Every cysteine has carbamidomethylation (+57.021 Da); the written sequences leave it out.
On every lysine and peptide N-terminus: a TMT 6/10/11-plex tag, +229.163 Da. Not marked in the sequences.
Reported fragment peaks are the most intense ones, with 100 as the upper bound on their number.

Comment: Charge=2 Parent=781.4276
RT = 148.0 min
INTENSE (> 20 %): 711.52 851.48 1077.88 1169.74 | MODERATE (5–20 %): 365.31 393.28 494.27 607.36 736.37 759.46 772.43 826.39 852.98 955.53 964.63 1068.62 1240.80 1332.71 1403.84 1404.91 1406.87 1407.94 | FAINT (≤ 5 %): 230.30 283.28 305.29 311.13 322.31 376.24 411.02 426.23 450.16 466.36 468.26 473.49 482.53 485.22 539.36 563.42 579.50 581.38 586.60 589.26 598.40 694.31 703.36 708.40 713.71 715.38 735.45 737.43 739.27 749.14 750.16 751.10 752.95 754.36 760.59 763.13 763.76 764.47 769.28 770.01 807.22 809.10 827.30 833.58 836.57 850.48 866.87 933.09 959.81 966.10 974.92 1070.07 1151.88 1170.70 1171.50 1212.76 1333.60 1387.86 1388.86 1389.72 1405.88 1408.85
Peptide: YTLEDILYFR
Match confidence: very strong, 99%
Competing matches: none found
Molecular formula: C72[13C]4H113N14[15N]O20 | Mass error: +1.0 ppm | Intensity explained: 71% | Bonds covered: 9 of 9 | From protein: Vacuolar protein sorting-associated protein vps13 (PAPYR_9287, A0ABQ8UCD0) | Residues: 406-415 | Organism: Paratrimastix pyriformis | Stretches of unproven order: none
Peak assignments:
851.48,b5
711.52,y5
1077.88,b7
1169.74,y9
772.43,precursor-H2O++
964.63,b6
736.37,b4
826.39,y6
1240.80,b8
1068.62,y8
393.28,b1
494.27,b2
955.53,y7
365.31,a1
607.36,b3
468.26,y3-NH3
1387.86,b9
598.40,y4
305.29,y2-NH3
1170.70,y9 iso1
485.22,y3
466.36,a2
827.30,y6 iso1
1388.86,b9 iso1
737.43,b4 iso1

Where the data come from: The sample was obtained from Paratrimastix pyriformis. Recorded for this sample: material: cells; tmt channels: differential centrifugation subcellular fractions (LOPIT). Protein digestion was performed with trypsin. The peptide ions were fragmented by CID; the mass spectrometer was Orbitrap Fusion. Fragment m/z values are accurate only to about 0.5.